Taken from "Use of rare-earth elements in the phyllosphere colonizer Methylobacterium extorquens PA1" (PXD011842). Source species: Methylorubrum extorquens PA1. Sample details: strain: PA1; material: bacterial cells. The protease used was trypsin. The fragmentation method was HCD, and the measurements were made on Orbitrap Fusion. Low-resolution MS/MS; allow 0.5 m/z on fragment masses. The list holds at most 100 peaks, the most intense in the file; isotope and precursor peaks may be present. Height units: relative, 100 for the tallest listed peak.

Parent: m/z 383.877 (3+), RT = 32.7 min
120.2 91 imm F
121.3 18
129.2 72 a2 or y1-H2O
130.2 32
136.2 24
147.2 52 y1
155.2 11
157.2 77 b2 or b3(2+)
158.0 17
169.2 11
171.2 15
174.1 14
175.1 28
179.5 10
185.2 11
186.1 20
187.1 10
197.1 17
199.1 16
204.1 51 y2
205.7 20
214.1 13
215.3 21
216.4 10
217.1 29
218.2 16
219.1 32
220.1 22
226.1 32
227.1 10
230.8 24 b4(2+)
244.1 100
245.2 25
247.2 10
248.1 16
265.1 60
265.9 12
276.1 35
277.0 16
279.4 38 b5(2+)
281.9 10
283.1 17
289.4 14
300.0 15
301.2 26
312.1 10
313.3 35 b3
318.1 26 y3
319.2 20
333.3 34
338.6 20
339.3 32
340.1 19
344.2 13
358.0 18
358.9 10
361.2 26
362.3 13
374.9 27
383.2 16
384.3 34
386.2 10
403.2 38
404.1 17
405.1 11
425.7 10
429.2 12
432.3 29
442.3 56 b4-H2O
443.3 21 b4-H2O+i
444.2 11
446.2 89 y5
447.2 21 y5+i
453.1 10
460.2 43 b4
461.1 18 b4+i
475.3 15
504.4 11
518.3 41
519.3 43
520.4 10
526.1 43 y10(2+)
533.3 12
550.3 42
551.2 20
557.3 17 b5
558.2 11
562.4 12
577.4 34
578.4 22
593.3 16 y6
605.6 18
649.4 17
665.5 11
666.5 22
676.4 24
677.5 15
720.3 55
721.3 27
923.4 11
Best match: VGRFPFAGNGK
Assignment confidence: 99%
PTMs: none; Elemental formula: C53H80N16O13; Calculated mass: 1148.6091 Da; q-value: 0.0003; Order not shown by the fragments: G2-R3, A7-G8